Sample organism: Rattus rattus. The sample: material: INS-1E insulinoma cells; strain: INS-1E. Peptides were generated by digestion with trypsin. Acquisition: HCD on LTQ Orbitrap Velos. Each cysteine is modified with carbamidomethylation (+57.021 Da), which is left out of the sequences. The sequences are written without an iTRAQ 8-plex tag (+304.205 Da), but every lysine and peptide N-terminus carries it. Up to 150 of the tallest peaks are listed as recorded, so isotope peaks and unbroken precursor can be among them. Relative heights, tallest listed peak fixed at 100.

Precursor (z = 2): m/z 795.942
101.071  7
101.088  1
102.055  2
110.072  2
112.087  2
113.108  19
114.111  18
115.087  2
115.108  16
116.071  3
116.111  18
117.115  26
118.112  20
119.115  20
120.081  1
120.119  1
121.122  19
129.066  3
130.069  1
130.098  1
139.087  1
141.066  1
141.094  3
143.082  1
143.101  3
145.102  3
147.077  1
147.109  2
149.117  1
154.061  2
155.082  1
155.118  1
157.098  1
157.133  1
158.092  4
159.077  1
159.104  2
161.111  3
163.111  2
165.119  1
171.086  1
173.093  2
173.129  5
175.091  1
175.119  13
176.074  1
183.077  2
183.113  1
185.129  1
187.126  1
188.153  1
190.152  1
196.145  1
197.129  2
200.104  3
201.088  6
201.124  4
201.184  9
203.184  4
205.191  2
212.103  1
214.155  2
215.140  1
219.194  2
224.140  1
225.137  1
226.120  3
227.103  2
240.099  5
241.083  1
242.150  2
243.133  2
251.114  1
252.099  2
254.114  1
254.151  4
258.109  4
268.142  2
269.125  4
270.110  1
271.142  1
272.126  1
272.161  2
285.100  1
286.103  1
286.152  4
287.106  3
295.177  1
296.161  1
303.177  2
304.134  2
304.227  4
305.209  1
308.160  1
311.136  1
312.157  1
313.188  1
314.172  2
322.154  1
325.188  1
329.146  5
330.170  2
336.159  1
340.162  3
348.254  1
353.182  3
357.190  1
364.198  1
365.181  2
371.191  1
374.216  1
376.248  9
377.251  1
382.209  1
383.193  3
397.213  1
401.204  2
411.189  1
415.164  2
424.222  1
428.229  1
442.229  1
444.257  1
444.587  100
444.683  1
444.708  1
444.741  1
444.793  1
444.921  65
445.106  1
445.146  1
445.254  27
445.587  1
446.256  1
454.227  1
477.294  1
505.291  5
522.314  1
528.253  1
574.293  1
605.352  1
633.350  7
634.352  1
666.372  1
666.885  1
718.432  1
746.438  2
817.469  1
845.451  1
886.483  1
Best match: AEQLASLEAAQR (99%)
Bond coverage: 10 of 11; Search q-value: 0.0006
Assignments:
101.071 → immonium Q
102.055 → immonium E
112.087 → immonium R-NH3
113.108 → tag reporter
114.111 → tag reporter
115.108 → tag reporter
116.111 → tag reporter
117.115 → tag reporter
118.112 → tag reporter
119.115 → tag reporter
120.119 → tag reporter
121.122 → tag reporter
158.092 → y1-NH3+
175.119 → y1+
286.152 → y2-NH3+
303.177 → y2+
305.209 → cleaved tag
348.254 → a1+
357.190 → y3-NH3+
374.216 → y3+
376.248 → b1+
377.251 → b1+ isotope
428.229 → y4-NH3+
445.254 → y4+
446.256 → y4+ isotope
477.294 → a2+
505.291 → b2+
574.293 → y5+
605.352 → a3+
633.350 → b3+
634.352 → b3+ isotope
718.432 → a4+
746.438 → b4+
817.469 → b5+
845.451 → y8+
886.483 → b6-H2O+